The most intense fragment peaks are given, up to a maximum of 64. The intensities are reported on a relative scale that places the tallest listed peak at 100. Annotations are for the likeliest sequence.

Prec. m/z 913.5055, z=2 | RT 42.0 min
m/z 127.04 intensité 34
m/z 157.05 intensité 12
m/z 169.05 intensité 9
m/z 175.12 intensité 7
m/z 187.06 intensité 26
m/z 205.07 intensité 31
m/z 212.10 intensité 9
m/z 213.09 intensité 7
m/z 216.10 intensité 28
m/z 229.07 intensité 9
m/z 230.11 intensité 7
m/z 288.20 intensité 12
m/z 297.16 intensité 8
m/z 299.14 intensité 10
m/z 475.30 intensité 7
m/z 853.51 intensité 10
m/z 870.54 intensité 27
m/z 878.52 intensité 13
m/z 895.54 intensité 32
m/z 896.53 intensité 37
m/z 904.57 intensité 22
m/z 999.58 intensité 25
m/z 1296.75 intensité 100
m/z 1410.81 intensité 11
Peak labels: [(175.12, "y1"), (212.10, "int. NP"), (216.10, "int. SQ"), (230.11, "int. QT"), (288.20, "y2"), (297.16, "b3-18"), (853.51, "y7-17"), (870.54, "y7"), (999.58, "y8"), (1296.75, "y11")]
Leading candidate: VSQTNPTVELNLLELR (confidence 90%)
PTMs: none; Molecular formula: C79H136N22O27; Monoisotopic mass: 1824.9945 Da; Intensity explained: 47%; Cleavages seen: 5 of 15; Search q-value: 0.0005; Source protein: Probable dipeptidyl peptidase 4 (dpp4, Q4WPH9); Neutral mass: 1824.996 Da; Order taken from the database: V1-N5, P6-V8, L10-E14

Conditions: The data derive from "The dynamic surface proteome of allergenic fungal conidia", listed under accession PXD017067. The study profiles surface-exposed and secreted proteins of allergenic fungal conidia by trypsin shaving, comparing the Aspergillus fumigatus surface proteome across growth temperatures and germination stages, and extends the comparison to Alternaria alternata, Penicillium rubens and Cladosporium herbarum. Sample conditions: material: resting conidia. For digestion, trypsin was used. Spectra from Q Exactive.